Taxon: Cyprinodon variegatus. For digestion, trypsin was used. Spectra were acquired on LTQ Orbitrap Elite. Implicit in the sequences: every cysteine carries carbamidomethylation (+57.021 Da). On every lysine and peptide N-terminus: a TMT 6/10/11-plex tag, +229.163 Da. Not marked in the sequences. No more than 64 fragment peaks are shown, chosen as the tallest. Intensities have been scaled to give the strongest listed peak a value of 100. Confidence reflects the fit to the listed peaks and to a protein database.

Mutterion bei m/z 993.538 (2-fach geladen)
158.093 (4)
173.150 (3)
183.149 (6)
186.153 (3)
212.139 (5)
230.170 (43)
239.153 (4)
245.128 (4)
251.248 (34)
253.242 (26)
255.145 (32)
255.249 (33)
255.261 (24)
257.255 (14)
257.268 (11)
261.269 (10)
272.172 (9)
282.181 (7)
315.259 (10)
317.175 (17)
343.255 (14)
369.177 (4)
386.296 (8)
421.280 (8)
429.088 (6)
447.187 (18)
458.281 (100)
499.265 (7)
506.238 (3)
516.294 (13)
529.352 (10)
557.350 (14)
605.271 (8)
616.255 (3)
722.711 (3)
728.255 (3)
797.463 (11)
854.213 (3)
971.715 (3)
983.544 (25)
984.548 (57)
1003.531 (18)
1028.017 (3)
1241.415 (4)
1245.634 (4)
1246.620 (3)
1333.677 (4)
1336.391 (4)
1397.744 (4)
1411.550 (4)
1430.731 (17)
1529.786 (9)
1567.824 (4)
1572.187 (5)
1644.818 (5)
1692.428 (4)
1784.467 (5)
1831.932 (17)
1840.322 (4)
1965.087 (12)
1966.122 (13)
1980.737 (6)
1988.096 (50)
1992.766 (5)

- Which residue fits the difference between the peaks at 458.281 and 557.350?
  Subtraction gives 99.069, which matches the residue mass of valine (V) (99.068).

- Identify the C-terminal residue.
  Arginine (R)

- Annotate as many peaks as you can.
  y2 +PR 272.172, y4 +PF 516.294, y7 +PIA 797.463, y8 +W 983.544, y10 +FD 1245.634, b1 +L 343.255, b2 +D 458.281, b3 +V 557.350, b7 1003.531, b12 1567.824, y1-NH3 158.093, y2-NH3 255.145, y4-NH3 499.265, a1 315.259, a3 529.352, internal PF 245.128, internal PIA 282.181, internal PSFD 447.187, cleaved tag 230.170

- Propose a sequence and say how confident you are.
  LDVPSFDWPIAPFPR
Match confidence: high, 99%

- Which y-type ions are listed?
  y2, y4, y7, y8 and y10.

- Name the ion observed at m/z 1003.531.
  At m/z 1003.531 the ion is b7, which denotes the first 7 residues (LDVPSFD), charge 1+.

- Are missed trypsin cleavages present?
  No.

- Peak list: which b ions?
  b1, b2, b3, b7 and b12.